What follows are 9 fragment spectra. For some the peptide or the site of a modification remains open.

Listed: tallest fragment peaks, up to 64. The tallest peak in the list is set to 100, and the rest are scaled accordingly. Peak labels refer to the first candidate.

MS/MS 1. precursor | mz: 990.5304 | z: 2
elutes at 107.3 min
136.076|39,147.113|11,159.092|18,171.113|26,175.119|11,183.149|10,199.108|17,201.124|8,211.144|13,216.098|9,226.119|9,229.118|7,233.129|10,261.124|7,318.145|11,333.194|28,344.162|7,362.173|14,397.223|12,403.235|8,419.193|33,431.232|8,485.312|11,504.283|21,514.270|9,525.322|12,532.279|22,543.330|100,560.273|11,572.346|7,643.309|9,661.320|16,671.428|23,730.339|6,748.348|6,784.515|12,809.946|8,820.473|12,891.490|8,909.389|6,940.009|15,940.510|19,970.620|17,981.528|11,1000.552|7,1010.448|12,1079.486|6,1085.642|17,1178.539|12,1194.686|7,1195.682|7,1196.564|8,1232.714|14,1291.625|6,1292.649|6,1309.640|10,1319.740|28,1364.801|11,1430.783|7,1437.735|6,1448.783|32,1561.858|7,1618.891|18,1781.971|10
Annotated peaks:
| m/z | ion |
|---|---|
| 147.11 | y1 +K |
| 333.19 | y2 +W |
| 543.33 | y4 +PL |
| 671.43 | y5 +K |
| 784.52 | y6 +L |
| 970.62 | y8 +SV |
| 1085.64 | y9 +D |
| 1232.71 | y10 +F |
| 1319.74 | y11 +S |
| 1448.78 | y12 +E |
| 1561.86 | y13 +I |
| 1618.89 | y14 +G |
| 809.95 | y14++ |
| 1781.97 | y15 +Y |
| 891.49 | y15++ |
| 940.01 | y16++ +P |
| 199.11 | b2 +TP |
| 362.17 | b3 +Y |
| 419.19 | b4 +G |
| 532.28 | b5 +I |
| 661.32 | b6 +E |
| 748.35 | b7 +S |
| 1010.45 | b9 +FD |
| 1196.56 | b11 +SV |
| 1309.64 | b12 +L |
| 1437.74 | b13 +K |
| 525.32 | y4-H2O |
| 1430.78 | y12-H2O |
| 344.16 | b3-H2O |
| 514.27 | b5-H2O |
| 643.31 | b6-H2O |
| 730.34 | b7-H2O |
| 1079.49 | b10-H2O |
| 1178.54 | b11-H2O |
| 1291.63 | b12-H2O |
| 171.11 | a2 |
| 504.28 | a5 |
| 981.53 | parent-H2O++ |
| 183.15 | internal-PL-CO |
| 211.14 | internal-PL |
| 233.13 | internal-PY-CO |
| 261.12 | internal-PY |
| 318.15 | internal-PYG |
| 397.22 | internal-PLW |
| 431.23 | internal-PYGI |
| 560.27 | internal-PYGIE |
| 136.08 | Imm-Y |
| 159.09 | Imm-W |
| 940.51 | y16++ M+1 |
Peptide call: TPYGIESFDSVLKPLWK (near certain, 99%)

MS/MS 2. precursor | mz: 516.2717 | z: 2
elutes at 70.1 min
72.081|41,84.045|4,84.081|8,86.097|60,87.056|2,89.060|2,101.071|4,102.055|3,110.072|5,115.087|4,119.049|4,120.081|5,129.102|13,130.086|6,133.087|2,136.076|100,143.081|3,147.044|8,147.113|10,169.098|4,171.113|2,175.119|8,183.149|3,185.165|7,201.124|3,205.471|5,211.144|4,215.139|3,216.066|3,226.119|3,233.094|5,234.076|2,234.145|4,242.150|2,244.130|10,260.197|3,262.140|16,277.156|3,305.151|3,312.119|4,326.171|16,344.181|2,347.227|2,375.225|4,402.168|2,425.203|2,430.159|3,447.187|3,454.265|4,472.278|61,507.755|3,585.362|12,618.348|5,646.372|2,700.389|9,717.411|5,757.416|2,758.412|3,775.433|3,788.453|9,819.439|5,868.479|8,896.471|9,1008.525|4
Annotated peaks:
| m/z | ion |
|---|---|
| 147.11 | y1 +K |
| 262.14 | y2 +D |
| 375.23 | y3 +L |
| 472.28 | y4 +P |
| 585.36 | y5 +I |
| 700.39 | y6 +D |
| 868.48 | y8 +S[Dehydrated]V |
| 233.09 | b2 +YS[Dehydrated] |
| 447.19 | b4 +VD |
| 129.10 | y1-H2O |
| 130.09 | y1-NH3 |
| 244.13 | y2-H2O |
| 454.27 | y4-H2O |
| 169.10 | internal-S[Dehydrated]V |
| 183.15 | internal-IP-CO |
| 211.14 | internal-IP |
| 326.17 | internal-DIP |
| 72.08 | Imm-V |
| 84.08 | Imm-K-NH3 |
| 86.10 | Imm-L/I |
| 136.08 | Imm-Y |
Peptide call: YS[Dehydrated]VDIPLDK (very likely, 85%) or none of these (long shot, 15%)

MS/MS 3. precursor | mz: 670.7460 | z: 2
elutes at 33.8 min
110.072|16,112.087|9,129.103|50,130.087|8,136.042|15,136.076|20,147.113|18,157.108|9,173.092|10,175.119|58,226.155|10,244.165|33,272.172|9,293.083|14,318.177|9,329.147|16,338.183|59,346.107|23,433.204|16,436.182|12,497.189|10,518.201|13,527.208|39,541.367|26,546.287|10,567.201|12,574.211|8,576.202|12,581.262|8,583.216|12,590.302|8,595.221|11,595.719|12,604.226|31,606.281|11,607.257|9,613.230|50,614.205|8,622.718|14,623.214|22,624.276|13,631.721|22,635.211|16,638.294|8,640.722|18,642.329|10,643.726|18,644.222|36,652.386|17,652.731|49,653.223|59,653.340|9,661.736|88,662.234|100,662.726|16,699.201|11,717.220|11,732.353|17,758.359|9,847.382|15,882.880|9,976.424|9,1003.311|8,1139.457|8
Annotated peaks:
| m/z | ion |
|---|---|
| 175.12 | y1 +R |
| 338.18 | y2 +Y |
| 581.26 | y4 +QD |
| 527.21 | y7++ +YRD[Cation:Ca] |
| 613.23 | y9++ +GD |
| 607.26 | b5 |
| 1003.31 | b8 +D[Cation:Ca]QD |
| 157.11 | y1-H2O |
| 436.18 | y3-NH3 |
| 717.22 | y5-NH3 |
| 518.20 | y7-H2O++ |
| 576.20 | y8-NH3++ |
| 604.23 | y9-H2O++ |
| 661.74 | parent-H2O++ |
| 662.23 | parent-NH3++ |
| 112.09 | Imm-R-NH3 |
| 136.08 | Imm-Y |
Peptide call: DGDYRDQDYR plus a calcium ion in place of two protons (+37.947 Da), site not determined (very likely, 90%)

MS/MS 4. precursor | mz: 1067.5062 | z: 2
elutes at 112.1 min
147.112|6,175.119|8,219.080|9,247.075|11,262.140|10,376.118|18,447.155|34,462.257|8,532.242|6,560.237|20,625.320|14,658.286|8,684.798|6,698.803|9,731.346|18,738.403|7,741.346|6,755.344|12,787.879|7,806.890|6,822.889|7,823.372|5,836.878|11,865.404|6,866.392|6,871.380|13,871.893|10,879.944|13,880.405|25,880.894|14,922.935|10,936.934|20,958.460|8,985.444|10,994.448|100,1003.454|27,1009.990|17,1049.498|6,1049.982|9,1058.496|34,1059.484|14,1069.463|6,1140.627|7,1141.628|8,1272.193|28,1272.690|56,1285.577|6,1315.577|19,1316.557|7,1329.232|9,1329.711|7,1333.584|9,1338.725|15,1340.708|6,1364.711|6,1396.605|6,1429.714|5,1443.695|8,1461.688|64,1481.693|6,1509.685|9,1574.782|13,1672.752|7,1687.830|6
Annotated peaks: none made
Peptide call: not identified

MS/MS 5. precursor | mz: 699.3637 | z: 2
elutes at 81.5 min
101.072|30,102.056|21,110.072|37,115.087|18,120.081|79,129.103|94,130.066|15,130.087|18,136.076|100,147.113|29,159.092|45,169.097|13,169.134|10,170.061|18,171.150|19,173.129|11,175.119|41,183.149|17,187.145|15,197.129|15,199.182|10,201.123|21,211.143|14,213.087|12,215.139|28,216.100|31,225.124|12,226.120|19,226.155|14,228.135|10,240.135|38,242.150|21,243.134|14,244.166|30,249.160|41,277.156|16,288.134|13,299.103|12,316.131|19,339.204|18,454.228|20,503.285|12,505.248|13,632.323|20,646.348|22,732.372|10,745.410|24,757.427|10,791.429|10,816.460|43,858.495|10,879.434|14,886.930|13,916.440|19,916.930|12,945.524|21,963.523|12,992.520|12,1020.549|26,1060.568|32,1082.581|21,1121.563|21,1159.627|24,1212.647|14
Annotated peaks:
| m/z | ion |
|---|---|
| 147.11 | y1 +K |
| 244.17 | y2 +P |
| 505.25 | y4 +SC[Propionamide] |
| 732.37 | y6 +LN |
| 879.43 | y7 +F |
| 992.52 | y8 +L |
| 1121.56 | y9 +E |
| 277.16 | b2 +YI |
| 129.10 | y1-H2O |
| 130.09 | y1-NH3 |
| 226.16 | y2-H2O |
| 249.16 | a2 |
| 503.29 | internal-IELF |
| 102.06 | Imm-E |
| 120.08 | Imm-F |
| 136.08 | Imm-Y |
Peptide call: YIELFLNSC[Propionamide]PK (likely, 75%) or none of these (long shot, 25%)

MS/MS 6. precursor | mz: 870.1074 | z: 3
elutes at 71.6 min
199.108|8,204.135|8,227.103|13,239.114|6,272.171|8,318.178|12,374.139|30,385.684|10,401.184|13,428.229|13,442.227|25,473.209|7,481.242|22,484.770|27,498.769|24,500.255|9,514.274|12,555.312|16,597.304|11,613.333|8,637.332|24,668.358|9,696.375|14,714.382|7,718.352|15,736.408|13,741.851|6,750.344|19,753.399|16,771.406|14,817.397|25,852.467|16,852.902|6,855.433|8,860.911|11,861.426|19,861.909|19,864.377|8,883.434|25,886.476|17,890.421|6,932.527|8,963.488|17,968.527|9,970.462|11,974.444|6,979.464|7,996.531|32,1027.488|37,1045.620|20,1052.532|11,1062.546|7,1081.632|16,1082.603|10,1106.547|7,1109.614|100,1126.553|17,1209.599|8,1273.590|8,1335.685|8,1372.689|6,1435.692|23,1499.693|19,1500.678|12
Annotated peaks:
| m/z | ion |
|---|---|
| 204.14 | y2 +GK |
| 318.18 | y3 +N |
| 481.24 | y4 +Y |
| 637.33 | y6 +GV |
| 736.41 | y7 +V |
| 1273.59 | y12 |
| 1499.69 | y14 +PE |
| 750.34 | y14++ |
| 239.11 | b2 +TH |
| 385.68 | b6++ |
| 442.23 | b7++ +I |
| 996.53 | b8 +I |
| 498.77 | b8++ |
| 1109.61 | b9 +L |
| 555.31 | b9++ |
| 668.36 | b11++ +PE |
| 855.43 | b15++ |
| 932.53 | b8-CH4SO |
| 1045.62 | b9-CH4SO |
Peptide call: THLRDM[Oxidation]IILPEMVGSM[Dioxidation]VGVYNGK (likely, 70%) or THLRDM[Oxidation]IILPEM[Dioxidation]VGSMVGVYNGK (long shot, 20%)
The peaks do not settle the modification site.

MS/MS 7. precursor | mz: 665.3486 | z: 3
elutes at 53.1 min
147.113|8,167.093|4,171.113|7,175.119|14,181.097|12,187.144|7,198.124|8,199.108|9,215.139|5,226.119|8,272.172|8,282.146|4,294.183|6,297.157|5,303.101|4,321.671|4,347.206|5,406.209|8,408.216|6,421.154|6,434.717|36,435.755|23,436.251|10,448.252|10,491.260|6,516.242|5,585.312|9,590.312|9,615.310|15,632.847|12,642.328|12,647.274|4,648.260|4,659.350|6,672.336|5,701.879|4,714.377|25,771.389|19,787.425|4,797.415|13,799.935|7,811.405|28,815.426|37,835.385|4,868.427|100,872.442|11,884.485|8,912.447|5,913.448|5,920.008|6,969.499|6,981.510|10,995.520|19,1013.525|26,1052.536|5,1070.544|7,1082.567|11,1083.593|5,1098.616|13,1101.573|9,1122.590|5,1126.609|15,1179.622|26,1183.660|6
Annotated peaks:
| m/z | ion |
|---|---|
| 175.12 | y1 +R |
| 347.21 | y3 +AT |
| 448.25 | y4 +T |
| 642.33 | y5 +H[Carbamidomethyl] |
| 321.67 | y5++ |
| 868.43 | y7 +PE |
| 434.72 | y7++ |
| 981.51 | y8 +L |
| 491.26 | y8++ |
| 1082.57 | y9 +T |
| 1179.62 | y10 +P |
| 590.31 | y10++ |
| 516.24 | b4 |
| 615.31 | b5 +V |
| 714.38 | b6 +V |
| 815.43 | b7 +T |
| 408.22 | b7++ |
| 1013.53 | b9 +PT |
| 1126.61 | b10 +L |
| 797.42 | b7-H2O |
| 995.52 | b9-H2O |
| 1098.62 | a10 |
| 659.35 | parent-H2O+++ |
| 171.11 | internal-TP-CO |
| 181.10 | internal-TP-H2O |
| 187.14 | internal-TL-CO |
| 199.11 | internal-TP |
| 215.14 | internal-TL |
Peptide call: TREEVVTPTLPEH[Carbamidomethyl]TATR (likely, 65%) or TREEVVTPTLPE[Carbamidomethyl]HTATR (long shot, 10%) or none of these (long shot, 25%)
The peaks do not settle the modification site.

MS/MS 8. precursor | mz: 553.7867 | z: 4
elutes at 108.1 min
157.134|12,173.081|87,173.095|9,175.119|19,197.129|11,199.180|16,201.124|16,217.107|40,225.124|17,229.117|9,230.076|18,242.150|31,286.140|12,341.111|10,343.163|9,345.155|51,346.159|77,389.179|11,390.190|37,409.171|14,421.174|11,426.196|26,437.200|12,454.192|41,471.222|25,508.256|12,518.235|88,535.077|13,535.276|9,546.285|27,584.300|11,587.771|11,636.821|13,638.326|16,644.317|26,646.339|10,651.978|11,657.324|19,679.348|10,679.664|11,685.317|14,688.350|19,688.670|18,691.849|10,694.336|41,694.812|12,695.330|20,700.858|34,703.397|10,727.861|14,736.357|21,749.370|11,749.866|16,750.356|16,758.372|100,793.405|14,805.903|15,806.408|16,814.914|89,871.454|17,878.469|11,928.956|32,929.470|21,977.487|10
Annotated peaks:
| m/z | ion |
|---|---|
| 587.77 | y10++ |
| 644.32 | y11++ +L |
| 700.86 | y12++ +I |
| 758.37 | y13++ +D |
| 814.91 | y14++ +I |
| 871.45 | y15++ +I |
| 928.96 | y16++ +D |
| 242.15 | b2 +IQ |
| 471.22 | b4 +ND |
| 584.30 | b5 +I |
| 691.85 | y12-H2O++ |
| 749.37 | y13-H2O++ |
| 749.87 | y13-NH3++ |
| 805.90 | y14-H2O++ |
| 806.41 | y14-NH3++ |
| 977.49 | y17-NH3++ |
| 225.12 | b2-NH3 |
| 454.19 | b4-NH3 |
| 343.16 | internal-NDI |
Peptide call: IQNDIIDILLTFTQGVNEK with a calcium ion in place of two protons (+37.947 Da); the site is not settled (toss-up, 40%) or none of these (toss-up, 60%)

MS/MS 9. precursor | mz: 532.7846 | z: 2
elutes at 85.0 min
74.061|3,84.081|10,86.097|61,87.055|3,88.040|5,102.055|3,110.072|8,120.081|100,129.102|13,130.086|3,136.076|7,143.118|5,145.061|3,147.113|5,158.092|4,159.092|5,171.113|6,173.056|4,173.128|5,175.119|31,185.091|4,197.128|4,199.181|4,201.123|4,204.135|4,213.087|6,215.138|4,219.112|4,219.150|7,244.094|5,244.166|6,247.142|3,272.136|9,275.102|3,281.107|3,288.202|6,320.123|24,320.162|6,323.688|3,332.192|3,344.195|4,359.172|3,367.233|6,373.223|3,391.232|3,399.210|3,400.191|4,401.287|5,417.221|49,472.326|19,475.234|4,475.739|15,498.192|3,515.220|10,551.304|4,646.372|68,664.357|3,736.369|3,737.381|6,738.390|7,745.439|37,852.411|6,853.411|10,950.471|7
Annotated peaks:
| m/z | ion |
|---|---|
| 175.12 | y1 +R |
| 288.20 | y2 +L |
| 401.29 | y3 +L |
| 472.33 | y4 +A |
| 646.37 | y5 +C[Propionamide] |
| 323.69 | y5++ |
| 745.44 | y6 +V |
| 373.22 | y6++ |
| 173.06 | b2 +DG |
| 320.12 | b3 +F |
| 158.09 | y1-NH3 |
| 88.04 | a1 |
| 145.06 | a2 |
| 219.15 | internal-FV-CO |
| 247.14 | internal-FV |
| 359.17 | internal-C[Propionamide]AL |
| 86.10 | Imm-L/I |
| 120.08 | Imm-F |
Peptide call: DGFVC[Propionamide]ALLR (very likely, 90%)

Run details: Species sampled: Homo sapiens. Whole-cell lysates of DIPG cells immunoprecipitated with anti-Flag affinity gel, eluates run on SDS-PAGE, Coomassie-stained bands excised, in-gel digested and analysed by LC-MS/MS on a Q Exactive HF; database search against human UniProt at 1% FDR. Sample details: material: anti-Flag immunoprecipitate from whole-cell lysate; extract: Flag affinity pull-down, SDS-PAGE gel bands. Enzymatic digestion was performed using trypsin. Which instrument and fragmentation? Q Exactive HF and HCD.